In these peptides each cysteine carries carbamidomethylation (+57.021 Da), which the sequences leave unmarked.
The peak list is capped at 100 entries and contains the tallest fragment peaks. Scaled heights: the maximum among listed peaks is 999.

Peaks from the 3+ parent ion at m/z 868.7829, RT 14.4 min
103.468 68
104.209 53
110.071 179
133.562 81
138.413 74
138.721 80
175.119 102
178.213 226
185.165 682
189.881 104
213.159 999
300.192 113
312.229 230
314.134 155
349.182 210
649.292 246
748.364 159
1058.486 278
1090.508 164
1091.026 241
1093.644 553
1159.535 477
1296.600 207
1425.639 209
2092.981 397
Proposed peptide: VLVLSPDTLQLEHTFYVGQDSSR (0.99)
Mods: none
Chemical formula: C116H182N30O38
Monoisotopic mass: 2603.3231 Da
Precursor mass error: +1.4 ppm
Bond coverage: 12 of 22
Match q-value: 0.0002
Peak annotations:
b2	213.159
a2	185.165
y10	1159.535
y18	2092.981
y9	1058.486
y6	649.292
b3	312.229
y3	349.182
y12	1425.639
y11	1296.600
imm(H)	110.071
y19++	1090.508
y7	748.364
internal PDT	314.134
internal VLS	300.192
y1	175.119

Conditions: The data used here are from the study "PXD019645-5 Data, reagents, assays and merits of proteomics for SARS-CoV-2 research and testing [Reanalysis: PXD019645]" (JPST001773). The enzyme used for digestion was trypsin. MS instrument: Orbitrap Fusion Lumos.